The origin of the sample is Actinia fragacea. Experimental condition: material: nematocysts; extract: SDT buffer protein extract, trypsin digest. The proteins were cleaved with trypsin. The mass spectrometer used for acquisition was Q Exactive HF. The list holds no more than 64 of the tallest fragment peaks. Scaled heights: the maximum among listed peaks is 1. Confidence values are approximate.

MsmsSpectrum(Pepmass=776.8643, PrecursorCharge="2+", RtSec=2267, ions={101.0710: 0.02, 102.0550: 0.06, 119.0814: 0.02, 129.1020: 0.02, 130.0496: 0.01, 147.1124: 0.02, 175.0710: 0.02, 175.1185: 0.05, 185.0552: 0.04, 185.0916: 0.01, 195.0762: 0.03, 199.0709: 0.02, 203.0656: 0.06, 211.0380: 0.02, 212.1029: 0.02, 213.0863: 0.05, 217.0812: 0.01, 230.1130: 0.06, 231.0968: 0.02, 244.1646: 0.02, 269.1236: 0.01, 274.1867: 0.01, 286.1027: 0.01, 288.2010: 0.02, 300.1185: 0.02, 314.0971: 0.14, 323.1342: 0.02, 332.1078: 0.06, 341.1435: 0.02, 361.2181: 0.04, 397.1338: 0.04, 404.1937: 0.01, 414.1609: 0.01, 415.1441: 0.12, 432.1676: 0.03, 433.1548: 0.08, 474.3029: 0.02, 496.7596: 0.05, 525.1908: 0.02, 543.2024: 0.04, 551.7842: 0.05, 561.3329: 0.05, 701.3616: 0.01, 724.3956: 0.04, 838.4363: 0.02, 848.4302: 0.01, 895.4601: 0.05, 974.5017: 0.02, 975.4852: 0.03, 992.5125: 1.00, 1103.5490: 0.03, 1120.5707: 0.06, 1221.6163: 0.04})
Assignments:
| m/z | ion |
|---|---|
| 175.1185 | y1 +R |
| 274.1867 | y2 +V |
| 361.2181 | y3 +S |
| 474.3029 | y4 +L |
| 561.3329 | y5 +S |
| 724.3956 | y6 +Y |
| 838.4363 | y7 +N |
| 895.4601 | y8 +G |
| 992.5125 | y9 +P |
| 496.7596 | y9(2+) |
| 1120.5707 | y10 +Q |
| 1221.6163 | y11 +T |
| 203.0656 | b2 +DS |
| 332.1078 | b3 +E |
| 433.1548 | b4 +T |
| 974.5017 | y9-18 |
| 975.4852 | y9-17 |
| 1103.5490 | y10-17 |
| 551.7842 | y10-18(2+) |
| 185.0552 | b2-18 |
| 314.0971 | b3-18 |
| 415.1441 | b4-18 |
| 543.2024 | b5-18 |
| 175.0710 | a2 |
| 199.0709 | int(SE-18) |
| 212.1029 | int(TQ-18) |
| 213.0863 | int(ET-18) |
| 217.0812 | int(SE) |
| 230.1130 | int(TQ) |
| 231.0968 | int(ET) |
| 269.1236 | int(PGN) |
| 101.0710 | immonium Q |
| 102.0550 | immonium E |
Call: DSETQPGNYSLSVR
P(correct): 99%
Chemical formula: C64H101N19O26
Calculated mass: 1551.7165 Da
Precursor error: -1.6 ppm
Bonds covered: 12 of 13
Source protein: Tyrosine-protein kinase (LOC116293579, A0A6P8HPA2)
Observed mass: 1551.714 Da
Stretches of unproven order: D1-S2